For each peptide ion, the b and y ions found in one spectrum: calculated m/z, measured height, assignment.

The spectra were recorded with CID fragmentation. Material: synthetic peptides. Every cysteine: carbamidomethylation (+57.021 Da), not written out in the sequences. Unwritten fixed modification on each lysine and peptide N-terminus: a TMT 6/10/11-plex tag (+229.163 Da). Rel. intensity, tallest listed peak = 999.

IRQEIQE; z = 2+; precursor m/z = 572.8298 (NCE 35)
- 276.119 ... 30 [y2]
- 343.254 ... 30 [b1]
- 378.732 ... 280 [b4 2+]
- 389.203 ... 10 [y3]
- 435.274 ... 190 [b5 2+]
- 499.355 ... 999 [b2]
- 518.246 ... 10 [y4]
- 627.414 ... 20 [b3]
- 756.457 ... 90 [b4]
- 802.405 ... 30 [y6]
- 869.541 ... 170 [b5]
- 997.599 ... 30 [b6]

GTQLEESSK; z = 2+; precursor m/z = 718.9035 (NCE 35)
- 287.192 ... 80 [b1]
- 376.276 ... 330 [y1]
- 388.239 ... 210 [b2]
- 463.308 ... 370 [y2]
- 516.298 ... 529 [b3]
- 525.287 ... 20 [y7 2+]
- 550.340 ... 999 [y3]
- 575.811 ... 40 [y8 2+]
- 629.382 ... 529 [b4]
- 679.382 ... 799 [y4]
- 758.425 ... 759 [b5]
- 808.425 ... 480 [y5]
- 887.467 ... 859 [b6]
- 921.509 ... 739 [y6]
- 974.499 ... 360 [b7]
- 1049.568 ... 180 [y7]
- 1061.531 ... 190 [b8]
- 1150.615 ... 190 [y8]

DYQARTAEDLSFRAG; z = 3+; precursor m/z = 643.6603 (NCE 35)
- 303.178 ... 20 [y3]
- 345.197 ... 360 [b1]
- 432.232 ... 230 [b5 2+]
- 447.719 ... 10 [y8 2+]
- 450.246 ... 70 [y4]
- 483.238 ... 60 [y9 2+]
- 508.260 ... 130 [b2]
- 518.275 ... 110 [b7 2+]
- 533.762 ... 10 [y10 2+]
- 537.278 ... 210 [y5]
- 582.796 ... 370 [b8 2+]
- 611.812 ... 330 [y11 2+]
- 636.319 ... 150 [b3]
- 647.331 ... 20 [y12 2+]
- 650.362 ... 999 [y6]
- 696.852 ... 260 [b10 2+]
- 707.356 ... 170 [b4]
- 711.360 ... 50 [y13 2+]
- 740.367 ... 509 [b11 2+]
- 765.389 ... 290 [y7]
- 792.892 ... 869 [y14 2+]
- 813.902 ... 140 [b12 2+]
- 863.457 ... 20 [b5]
- 894.432 ... 130 [y8]
- 965.469 ... 110 [y9]
- 1066.516 ... 140 [y10]

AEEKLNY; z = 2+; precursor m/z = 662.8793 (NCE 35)
- 301.207 ... 50 [b1]
- 430.250 ... 120 [b2]
- 458.779 ... 180 [b4 2+]
- 515.321 ... 290 [b5 2+]
- 559.292 ... 120 [b3]
- 572.342 ... 999 [b6 2+]
- 766.466 ... 110 [y4]
- 895.509 ... 130 [y5]
- 916.550 ... 20 [b4]
- 1024.551 ... 90 [y6]

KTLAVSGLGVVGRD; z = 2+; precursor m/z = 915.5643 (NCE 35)
- 347.167 ... 19 [y3]
- 358.208 ... 19 [y7 2+]
- 386.719 ... 38 [y8 2+]
- 446.236 ... 19 [y4]
- 515.288 ... 75 [y11 2+]
- 545.304 ... 19 [y5]
- 558.363 ... 113 [b7 2+]
- 571.830 ... 57 [y12 2+]
- 587.428 ... 207 [b1]
- 602.326 ... 75 [y6]
- 614.905 ... 113 [b8 2+]
- 622.354 ... 19 [y13 2+]
- 643.416 ... 452 [b9 2+]
- 688.476 ... 132 [b2]
- 692.950 ... 320 [b10 2+]
- 715.410 ... 57 [y7]
- 742.484 ... 264 [b11 2+]
- 770.995 ... 94 [b12 2+]
- 772.431 ... 113 [y8]
- 801.560 ... 189 [b3]
- 849.046 ... 999 [b13 2+]
- 859.463 ... 377 [y9]
- 872.597 ... 226 [b4]
- 958.532 ... 94 [y10]
- 971.665 ... 207 [b5]
- 1029.569 ... 151 [y11]
- 1058.697 ... 57 [b6]
- 1115.719 ... 38 [b7]
- 1142.653 ... 132 [y12]
- 1228.803 ... 94 [b8]
- 1243.700 ... 302 [y13]
- 1285.824 ... 94 [b9]
- 1384.893 ... 94 [b10]
- 1483.961 ... 57 [b11]
- 1540.983 ... 38 [b12]

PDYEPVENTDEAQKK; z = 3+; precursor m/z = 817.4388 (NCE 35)
- 327.223 ... 30 [b1]
- 367.270 ... 20 [y2 2+]
- 376.276 ... 240 [y1]
- 431.300 ... 50 [y3 2+]
- 442.250 ... 549 [b2]
- 466.818 ... 290 [y4 2+]
- 531.340 ... 839 [y5 2+]
- 588.853 ... 60 [y6 2+]
- 605.313 ... 120 [b3]
- 639.377 ... 60 [y7 2+]
- 696.398 ... 230 [y8 2+]
- 733.534 ... 110 [y2]
- 734.356 ... 490 [b4]
- 760.920 ... 130 [y9 2+]
- 810.454 ... 10 [y10 2+]
- 831.409 ... 20 [b5]
- 861.592 ... 100 [y3]
- 923.502 ... 100 [y12 2+]
- 930.477 ... 110 [b6]
- 932.629 ... 110 [y4]
- 1005.033 ... 999 [y13 2+]
- 1038.020 ... 200 [b14 2+]
- 1059.520 ... 180 [b7]
- 1061.672 ... 160 [y5]
- 1062.547 ... 120 [y14 2+]
- 1173.562 ... 50 [b8]
- 1176.699 ... 40 [y6]
- 1274.610 ... 20 [b9]
- 1277.747 ... 30 [y7]
- 1389.637 ... 280 [b10]
- 1391.789 ... 90 [y8]
- 1518.680 ... 70 [b11]
- 1520.832 ... 40 [y9]
- 1589.717 ... 10 [b12]
- 1716.953 ... 20 [y11]
- 1717.775 ... 20 [b13]

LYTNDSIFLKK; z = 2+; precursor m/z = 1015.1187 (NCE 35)
- 343.254 ... 110 [b1]
- 376.276 ... 110 [y1]
- 506.318 ... 120 [b2]
- 553.889 ... 10 [y5 2+]
- 597.405 ... 390 [y6 2+]
- 607.365 ... 70 [b3]
- 654.918 ... 20 [y7 2+]
- 711.940 ... 20 [y8 2+]
- 721.408 ... 70 [b4]
- 733.534 ... 270 [y2]
- 762.464 ... 60 [y9 2+]
- 827.484 ... 230 [b10 2+]
- 836.435 ... 999 [b5]
- 843.995 ... 180 [y10 2+]
- 846.618 ... 190 [y3]
- 923.467 ... 140 [b6]
- 993.686 ... 410 [y4]
- 1036.551 ... 150 [b7]
- 1106.770 ... 60 [y5]
- 1183.620 ... 170 [b8]
- 1193.802 ... 829 [y6]
- 1296.704 ... 110 [b9]
- 1308.829 ... 80 [y7]
- 1422.872 ... 110 [y8]
- 1523.920 ... 120 [y9]
- 1653.962 ... 110 [b10]
- 1686.983 ... 160 [y10]

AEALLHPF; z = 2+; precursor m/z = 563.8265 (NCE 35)
- 263.139 ... 699 [y2]
- 301.207 ... 10 [b1]
- 400.198 ... 60 [y3]
- 430.250 ... 40 [b2]
- 432.761 ... 709 [b6 2+]
- 481.287 ... 140 [b7 2+]
- 501.287 ... 40 [b3]
- 513.282 ... 20 [y4]
- 614.371 ... 180 [b4]
- 697.403 ... 20 [y6]
- 727.455 ... 939 [b5]
- 864.514 ... 999 [b6]

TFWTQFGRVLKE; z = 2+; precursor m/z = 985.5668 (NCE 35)
- 331.218 ... 40 [b1]
- 478.286 ... 100 [b2]
- 505.318 ... 180 [y2]
- 603.364 ... 20 [y8 2+]
- 618.402 ... 90 [y3]
- 627.335 ... 40 [b8 2+]
- 653.888 ... 250 [y9 2+]
- 664.366 ... 140 [b3]
- 676.869 ... 50 [b9 2+]
- 717.471 ... 110 [y4]
- 733.411 ... 60 [b10 2+]
- 746.927 ... 70 [y10 2+]
- 765.413 ... 110 [b4]
- 820.462 ... 220 [y11 2+]
- 873.572 ... 70 [y5]
- 893.472 ... 170 [b5]
- 912.040 ... 999 [b11 2+]
- 930.593 ... 210 [y6]
- 1040.540 ... 100 [b6]
- 1077.662 ... 130 [y7]
- 1097.562 ... 30 [b7]
- 1205.720 ... 80 [y8]
- 1253.663 ... 80 [b8]
- 1306.768 ... 170 [y9]
- 1352.731 ... 40 [b9]
- 1465.815 ... 110 [b10]
- 1492.847 ... 120 [y10]
- 1639.916 ... 110 [y11]

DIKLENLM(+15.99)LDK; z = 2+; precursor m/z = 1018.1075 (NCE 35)
- 345.197 ... 62 [b1]
- 376.276 ... 629 [y1]
- 458.281 ... 25 [b2]
- 491.303 ... 74 [y2]
- 529.337 ... 49 [b5 2+]
- 586.358 ... 12 [b6 2+]
- 604.387 ... 86 [y3]
- 642.900 ... 123 [b7 2+]
- 716.418 ... 37 [b8 2+]
- 751.422 ... 37 [y4]
- 772.960 ... 37 [b9 2+]
- 789.470 ... 74 [y9 2+]
- 815.539 ... 247 [b3]
- 830.473 ... 99 [b10 2+]
- 846.013 ... 999 [y10 2+]
- 864.506 ... 49 [y5]
- 928.623 ... 136 [b4]
- 978.549 ... 259 [y6]
- 1057.666 ... 197 [b5]
- 1107.592 ... 49 [y7]
- 1171.709 ... 99 [b6]
- 1220.676 ... 99 [y8]
- 1284.793 ... 148 [b7]
- 1431.828 ... 37 [b8]
- 1544.912 ... 37 [b9]
- 1577.934 ... 25 [y9]
- 1659.939 ... 333 [b10]
- 1691.018 ... 25 [y10]

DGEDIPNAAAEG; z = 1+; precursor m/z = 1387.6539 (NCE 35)
- 531.261 ... 90 [b3]
- 629.289 ... 60 [y7]
- 646.288 ... 999 [b4]
- 742.373 ... 30 [y8]
- 759.372 ... 649 [b5]
- 856.425 ... 20 [b6]
- 970.468 ... 120 [b7]
- 1041.505 ... 250 [b8]
- 1043.464 ... 20 [y11]
- 1112.542 ... 330 [b9]
- 1183.579 ... 230 [b10]
- 1312.622 ... 350 [b11]

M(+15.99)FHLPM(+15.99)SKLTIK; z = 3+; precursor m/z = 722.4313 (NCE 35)
- 376.276 ... 285 [y1]
- 377.206 ... 143 [b1]
- 574.394 ... 143 [y6 2+]
- 590.407 ... 214 [y3]
- 661.333 ... 143 [b3]
- 696.438 ... 999 [y8 2+]
- 703.492 ... 143 [y4]
- 731.901 ... 71 [b8 2+]
- 752.980 ... 214 [y9 2+]
- 774.417 ... 357 [b4]
- 788.443 ... 143 [b9 2+]
- 821.510 ... 143 [y10 2+]
- 895.044 ... 285 [y11 2+]

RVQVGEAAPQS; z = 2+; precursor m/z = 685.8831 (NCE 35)
- 234.108 ... 10 [y2]
- 331.161 ... 280 [y3]
- 385.248 ... 20 [b5 2+]
- 386.271 ... 30 [b1]
- 402.198 ... 30 [y4]
- 449.769 ... 190 [b6 2+]
- 485.340 ... 160 [b2]
- 520.806 ... 300 [b8 2+]
- 569.333 ... 130 [b9 2+]
- 613.398 ... 60 [b3]
- 633.362 ... 509 [b10 2+]
- 659.299 ... 40 [y7]
- 712.467 ... 50 [b4]
- 769.488 ... 30 [b5]
- 886.427 ... 50 [y9]
- 898.531 ... 160 [b6]
- 969.568 ... 160 [b7]
- 1040.605 ... 999 [b8]

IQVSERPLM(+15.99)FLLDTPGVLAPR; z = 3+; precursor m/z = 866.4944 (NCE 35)
- 343.209 ... 143 [y3]
- 471.313 ... 143 [b2]
- 709.436 ... 214 [y7]
- 786.456 ... 71 [b5]
- 810.483 ... 999 [y8]
- 836.987 ... 143 [b12 2+]
- 894.500 ... 500 [b13 2+]
- 906.514 ... 71 [y16 2+]
- 925.510 ... 143 [y9]
- 945.024 ... 143 [b14 2+]
- 1038.594 ... 71 [y10]
- 1039.610 ... 71 [b7]
- 1128.137 ... 214 [b18 2+]
- 1152.694 ... 71 [b8]
- 1163.656 ... 71 [b19 2+]